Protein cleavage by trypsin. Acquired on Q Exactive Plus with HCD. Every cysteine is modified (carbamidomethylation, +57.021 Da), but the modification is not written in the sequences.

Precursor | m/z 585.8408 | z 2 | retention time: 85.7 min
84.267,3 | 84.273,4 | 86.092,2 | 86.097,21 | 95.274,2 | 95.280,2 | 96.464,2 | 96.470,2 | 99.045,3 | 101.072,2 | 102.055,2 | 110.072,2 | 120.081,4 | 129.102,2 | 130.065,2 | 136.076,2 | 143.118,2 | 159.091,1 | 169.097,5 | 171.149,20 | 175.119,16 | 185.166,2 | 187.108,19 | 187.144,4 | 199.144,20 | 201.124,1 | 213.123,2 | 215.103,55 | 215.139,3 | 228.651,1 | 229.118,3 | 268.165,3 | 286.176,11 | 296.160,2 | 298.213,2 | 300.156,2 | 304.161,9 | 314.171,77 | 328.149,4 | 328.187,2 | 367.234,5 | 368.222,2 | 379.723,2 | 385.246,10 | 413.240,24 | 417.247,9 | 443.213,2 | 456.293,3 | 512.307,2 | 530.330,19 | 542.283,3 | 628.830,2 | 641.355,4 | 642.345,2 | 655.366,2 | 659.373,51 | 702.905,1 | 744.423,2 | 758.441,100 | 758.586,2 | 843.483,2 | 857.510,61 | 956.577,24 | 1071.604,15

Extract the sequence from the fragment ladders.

In neutral form, the 2+ precursor at m/z 585.8408 has a mass of 1169.667 Da.

y ladder as read from the C-terminus, with water plus a proton (19.018) as the base:
y1 175.119: +156.101 = R
y2 304.161: +129.042 = E
y3 417.247: +113.086 = L/I
y4 530.330: +113.083 = L/I
y5 659.373: +129.043 = E
y6 758.441: +99.068 = V
y7 857.510: +99.069 = V
y8 956.577: +99.067 = V
y9 1071.604: +115.027 = D
From the final y ion to the full peptide (MH+): 99.07 = V

Starting from a proton (1.007), the b series reads from the N-terminus:
b2 215.103: +214.096 = perhaps D + V (order unknown)
b3 314.171: +99.068 = V
b4 413.240: +99.069 = V
b5 512.307: +99.067 = V
b6 641.355: +129.048 = E

Calculated mass 1169.666 Da; matched peptide VDVVVEILER. These steps cannot tell L from I.

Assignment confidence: near certain
Assigned peaks:
| m/z | ion |
|---|---|
| 86.097 | immonium L/I |
| 102.055 | immonium E |
| 171.149 | VV-CO internal |
| 175.119 | y_1 |
| 187.108 | a_2 |
| 199.144 | VV internal |
| 201.124 | VE-CO internal |
| 215.103 | b_2 |
| 229.118 | VE internal |
| 286.176 | a_3 |
| 296.160 | b_3-H2O |
| 298.213 | VVV internal |
| 304.161 | y_2 |
| 314.171 | b_3 |
| 328.187 | VVE internal |
| 379.723 | y_6²⁺ |
| 385.246 | a_4 |
| 413.240 | b_4 |
| 417.247 | y_3 |
| 512.307 | b_5 |
| 530.330 | y_4 |
| 641.355 | b_6 |
| 642.345 | y_5-NH3 |
| 659.373 | y_5 |
| 758.441 | y_6 |
| 857.510 | y_7 |
| 956.577 | y_8 |
| 1071.604 | y_9 |